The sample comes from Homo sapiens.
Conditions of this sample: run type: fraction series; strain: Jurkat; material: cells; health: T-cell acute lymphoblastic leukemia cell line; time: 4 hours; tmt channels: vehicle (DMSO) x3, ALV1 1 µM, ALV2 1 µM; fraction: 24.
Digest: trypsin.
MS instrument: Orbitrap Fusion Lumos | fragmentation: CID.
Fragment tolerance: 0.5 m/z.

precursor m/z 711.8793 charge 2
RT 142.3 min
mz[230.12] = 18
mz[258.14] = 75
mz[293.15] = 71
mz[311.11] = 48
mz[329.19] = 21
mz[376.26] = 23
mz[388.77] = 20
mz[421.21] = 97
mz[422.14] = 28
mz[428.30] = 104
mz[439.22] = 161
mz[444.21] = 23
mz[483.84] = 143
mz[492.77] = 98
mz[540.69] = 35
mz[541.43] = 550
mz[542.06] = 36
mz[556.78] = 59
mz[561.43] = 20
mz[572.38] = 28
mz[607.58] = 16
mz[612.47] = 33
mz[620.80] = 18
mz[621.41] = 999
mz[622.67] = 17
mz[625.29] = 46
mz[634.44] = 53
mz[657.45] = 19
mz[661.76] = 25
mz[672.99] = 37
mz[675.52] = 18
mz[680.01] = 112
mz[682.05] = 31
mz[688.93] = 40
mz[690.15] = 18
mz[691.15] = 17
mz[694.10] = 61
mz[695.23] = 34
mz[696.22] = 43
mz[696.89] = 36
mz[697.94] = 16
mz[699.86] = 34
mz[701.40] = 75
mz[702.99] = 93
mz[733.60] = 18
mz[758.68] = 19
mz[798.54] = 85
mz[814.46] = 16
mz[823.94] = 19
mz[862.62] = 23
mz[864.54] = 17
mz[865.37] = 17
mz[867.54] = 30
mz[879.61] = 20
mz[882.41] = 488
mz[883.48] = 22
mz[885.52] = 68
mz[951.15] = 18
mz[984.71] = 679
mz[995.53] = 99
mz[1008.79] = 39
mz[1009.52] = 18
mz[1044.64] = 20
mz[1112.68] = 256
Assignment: (+229.16)-VVLPC(+57.02)SVQEY (99%)
Mods: a TMT 6/10/11-plex tag on the N-terminus and carbamidomethylation on C5; Theoretical neutral mass: 1421.7427 Da; Precursor error: +0.9 ppm; Matched intensity: 53%; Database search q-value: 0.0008; Protein match: Phosphatidylinositol transfer protein beta isoform (PITPNB, P48739); Protein positions: 9-18; Species: Homo sapiens; Observed mass: 1421.744 Da; Termini: one end was not made by the enzyme; Residues whose order the peaks leave open: P4-C5, E9-Y10
Labelled peaks:
| m/z | ion |
|---|---|
| 311.11 | y(2) |
| 439.22 | y(3) |
| 625.29 | y(5) |
| 882.41 | y(7) |
| 995.53 | y(8) |
| 329.19 | b(1) |
| 428.30 | b(2) |
| 541.43 | b(3) |
| 798.54 | b(5) |
| 885.52 | b(6) |
| 984.71 | b(7) |
| 1112.68 | b(8) |
| 293.15 | y(2)-H2O |
| 421.21 | y(3)-H2O |
| 867.54 | b(6)-H2O |
| 702.99 | p-H2O++ |
| 883.48 | y(7) iso1 |